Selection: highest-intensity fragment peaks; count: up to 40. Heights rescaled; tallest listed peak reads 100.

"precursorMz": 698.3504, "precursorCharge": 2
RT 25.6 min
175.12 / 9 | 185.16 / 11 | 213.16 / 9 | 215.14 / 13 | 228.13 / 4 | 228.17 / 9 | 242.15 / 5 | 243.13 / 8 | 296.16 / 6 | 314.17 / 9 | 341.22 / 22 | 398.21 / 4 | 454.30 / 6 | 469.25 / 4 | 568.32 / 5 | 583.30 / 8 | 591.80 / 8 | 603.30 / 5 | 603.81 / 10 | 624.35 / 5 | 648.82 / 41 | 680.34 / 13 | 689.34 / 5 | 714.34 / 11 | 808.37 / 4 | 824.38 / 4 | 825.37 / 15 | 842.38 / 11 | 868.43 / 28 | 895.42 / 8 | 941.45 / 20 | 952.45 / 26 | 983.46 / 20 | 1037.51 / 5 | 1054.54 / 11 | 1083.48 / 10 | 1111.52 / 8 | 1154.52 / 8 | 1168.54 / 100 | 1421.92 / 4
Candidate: VKGQDGNEVFFR (confidence 90%)
Mods: none
Monoisotopic mass: 1394.6943 Da
Error: -5.7 ppm
Share of listed intensity explained: 47%
Neutral mass: 1394.686 Da
Residues whose order the peaks leave open: G6-E8
Assignments:
* 1168.54 = y10
* 648.82 = y11 2+
* 868.43 = y7
* 983.46 = y8
* 680.34 = y5-NH3
* 228.17 = b2
* 175.12 = y1
* 1111.52 = y9
* 568.32 = y4
* 689.34 = prec-H2O 2+
* 469.25 = y3
Apparently also in the isolation window: LVQLVQGMQHNK (2+, m/z 697.88): b2 213.16, b3 341.22, y3 398.21, b4 454.30, y6 714.34, y8 941.45, y9 1054.54

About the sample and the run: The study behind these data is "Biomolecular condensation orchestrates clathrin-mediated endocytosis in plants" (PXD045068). The sample is from Arabidopsis thaliana. The sample: strain: PSB-D; material: cell suspension culture. Proteolysis: trypsin. Instrument = Q Exactive.